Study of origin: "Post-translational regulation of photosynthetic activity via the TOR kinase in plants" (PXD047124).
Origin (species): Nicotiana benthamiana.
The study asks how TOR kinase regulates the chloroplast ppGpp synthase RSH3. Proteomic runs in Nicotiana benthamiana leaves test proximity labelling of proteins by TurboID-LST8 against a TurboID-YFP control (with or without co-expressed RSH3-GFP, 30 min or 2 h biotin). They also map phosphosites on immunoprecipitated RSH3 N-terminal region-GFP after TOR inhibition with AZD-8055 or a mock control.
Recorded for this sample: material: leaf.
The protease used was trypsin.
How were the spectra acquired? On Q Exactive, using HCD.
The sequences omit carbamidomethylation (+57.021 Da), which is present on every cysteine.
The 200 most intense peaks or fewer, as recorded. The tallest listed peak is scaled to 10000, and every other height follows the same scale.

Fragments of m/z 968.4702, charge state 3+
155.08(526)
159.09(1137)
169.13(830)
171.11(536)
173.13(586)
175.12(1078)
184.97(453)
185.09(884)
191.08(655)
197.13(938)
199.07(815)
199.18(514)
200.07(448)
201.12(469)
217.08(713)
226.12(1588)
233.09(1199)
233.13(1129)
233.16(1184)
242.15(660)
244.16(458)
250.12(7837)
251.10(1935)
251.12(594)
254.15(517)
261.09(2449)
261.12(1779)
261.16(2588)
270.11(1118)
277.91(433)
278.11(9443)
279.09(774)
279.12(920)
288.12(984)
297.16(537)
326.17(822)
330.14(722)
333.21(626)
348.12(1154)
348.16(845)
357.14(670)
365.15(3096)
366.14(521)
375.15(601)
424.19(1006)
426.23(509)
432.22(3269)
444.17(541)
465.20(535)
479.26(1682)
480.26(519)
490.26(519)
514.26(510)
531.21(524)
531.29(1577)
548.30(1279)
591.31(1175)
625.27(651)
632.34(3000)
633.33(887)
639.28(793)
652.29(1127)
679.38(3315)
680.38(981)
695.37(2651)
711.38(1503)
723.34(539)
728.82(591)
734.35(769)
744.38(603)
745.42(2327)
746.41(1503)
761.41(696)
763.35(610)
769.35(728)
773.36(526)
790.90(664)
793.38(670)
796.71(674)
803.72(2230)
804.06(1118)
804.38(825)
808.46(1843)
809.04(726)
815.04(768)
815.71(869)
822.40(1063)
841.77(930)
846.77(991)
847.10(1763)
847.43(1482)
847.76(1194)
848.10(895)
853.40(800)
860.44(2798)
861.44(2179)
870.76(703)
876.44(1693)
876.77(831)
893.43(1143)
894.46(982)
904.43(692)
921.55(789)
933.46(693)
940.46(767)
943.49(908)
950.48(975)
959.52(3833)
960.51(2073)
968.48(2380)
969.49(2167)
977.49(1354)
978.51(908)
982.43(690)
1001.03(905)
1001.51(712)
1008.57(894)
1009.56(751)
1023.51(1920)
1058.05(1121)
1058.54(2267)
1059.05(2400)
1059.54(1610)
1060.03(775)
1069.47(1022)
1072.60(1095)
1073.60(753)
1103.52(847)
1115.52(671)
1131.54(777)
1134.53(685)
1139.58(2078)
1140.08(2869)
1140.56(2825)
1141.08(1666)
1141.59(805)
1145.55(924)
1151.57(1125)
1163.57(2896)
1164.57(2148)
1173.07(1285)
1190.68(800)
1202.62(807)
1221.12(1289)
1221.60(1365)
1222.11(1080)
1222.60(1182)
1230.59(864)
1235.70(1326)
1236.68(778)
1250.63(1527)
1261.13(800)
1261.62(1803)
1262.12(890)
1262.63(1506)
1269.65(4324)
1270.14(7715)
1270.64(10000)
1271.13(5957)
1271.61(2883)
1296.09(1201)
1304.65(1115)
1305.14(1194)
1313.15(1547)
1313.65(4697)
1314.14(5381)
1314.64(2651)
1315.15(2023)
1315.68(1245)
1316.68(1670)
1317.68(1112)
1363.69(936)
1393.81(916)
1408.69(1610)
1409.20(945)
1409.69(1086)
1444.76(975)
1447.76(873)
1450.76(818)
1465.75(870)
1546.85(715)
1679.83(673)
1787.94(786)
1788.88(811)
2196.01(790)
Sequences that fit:
1. NYSPYYNTIDDLKDQ[Deamidated]IVDLTVGNNK | moderate, 75%
2. NYSPYYN[Deamidated]TIDDLKDQIVDLTVGNNK | very low, 15%
3. NYSPYYNTIDDLKDQIVDLTVGNNK selected as M+1 | very low, 5%
Source protein: Keratin, type I cytoskeletal 9 (KRT9, P35527); Position in protein: 200-224; Measured neutral mass: 2902.389 Da
Explained peaks (first sequence): 173.13 internal TV-CO, 185.09 internal SP, 201.12 internal TV, 233.09 internal YS-H2O, 233.13 internal PY-CO, 250.12 a2, 251.10 internal YS, 251.12 a2 isotope, 261.09 b2-NH3, 261.12 internal PY, 261.16 y2, 278.11 b2, 279.12 b2 isotope, 330.14 internal YSP-H2O, 348.12 b3-NH3, 348.16 internal YSP, 365.15 b3, 424.19 internal PYY, 432.22 y4, 514.26 y5-NH3, 531.29 y5, 625.27 b5, 632.34 y6, 745.42 y7, 860.44 y8, 861.44 y8 isotope, 894.46 y16^2+, 959.52 y9, 960.51 y9 isotope, 968.48 p^3+, 1001.51 y18^2+, 1058.54 y19^2+, 1072.60 y10, 1073.60 y10 isotope, 1221.60 y21^2+, 1222.11 y21^2+ isotope, 1222.60 y21^2+ 2nd isotope, 1261.13 y22-H2O^2+, 1261.62 y22-NH3^2+, 1262.12 y22-NH3^2+ isotope, 1270.14 y22^2+, 1270.64 y22^2+ isotope, 1271.13 y22^2+ 2nd isotope, 1304.65 y23-H2O^2+, 1305.14 y23-H2O^2+ isotope, 1313.65 y23^2+, 1314.14 y23^2+ isotope, 1314.64 y23^2+ 2nd isotope, 1316.68 y12, 1317.68 y12 isotope, 1444.76 y13